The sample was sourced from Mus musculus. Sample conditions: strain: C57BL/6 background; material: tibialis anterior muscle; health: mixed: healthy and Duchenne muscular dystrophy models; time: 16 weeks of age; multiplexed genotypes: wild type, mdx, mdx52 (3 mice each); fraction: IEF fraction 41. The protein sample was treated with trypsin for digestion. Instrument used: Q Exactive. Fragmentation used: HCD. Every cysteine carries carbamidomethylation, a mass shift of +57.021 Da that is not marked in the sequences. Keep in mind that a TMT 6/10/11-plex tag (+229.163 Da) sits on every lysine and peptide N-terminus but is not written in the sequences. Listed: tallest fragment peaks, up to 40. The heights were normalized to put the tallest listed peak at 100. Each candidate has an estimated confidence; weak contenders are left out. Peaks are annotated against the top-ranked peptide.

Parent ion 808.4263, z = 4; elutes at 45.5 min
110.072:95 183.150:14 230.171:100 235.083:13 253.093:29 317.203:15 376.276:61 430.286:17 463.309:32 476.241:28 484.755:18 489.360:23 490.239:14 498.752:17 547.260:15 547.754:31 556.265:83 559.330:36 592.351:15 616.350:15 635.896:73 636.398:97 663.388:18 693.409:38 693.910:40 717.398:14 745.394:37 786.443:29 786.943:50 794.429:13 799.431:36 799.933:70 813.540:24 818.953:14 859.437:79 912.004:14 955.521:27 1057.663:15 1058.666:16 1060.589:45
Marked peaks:
ion	m/z
imm H	110.072
whole tag	230.171
int HD	253.093
b1	317.203
y1	376.276
b2	430.286
y2	463.309
b7-NH3²⁺	490.239
b7²⁺	498.752
b8-H2O²⁺	547.260
b8-NH3²⁺	547.754
b8²⁺	556.265
b3	559.330
y3	592.351
b4	616.350
y4	663.388
a5	717.398
b5	745.394
y5	794.429
y10²⁺	818.953
b6	859.437
y12²⁺	912.004
y13²⁺	955.521
y15²⁺	1060.589
Best hit: SLEGENHDPLSSVVKEEQMAESK
Probability: 99%
Modifications: only the fixed ones | Molecular formula: C129[13C]12H231N32[15N]3O48S | Precursor mass error: +0.5 ppm | Bonds covered: 16 of 22 | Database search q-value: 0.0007 | Protein: Nestin (Nes, Q6P5H2) | Location: 977-999 | Precursor neutral mass: 3229.676 Da | Residues the ladder does not order: P9-L10, S12-V13, V14-Q18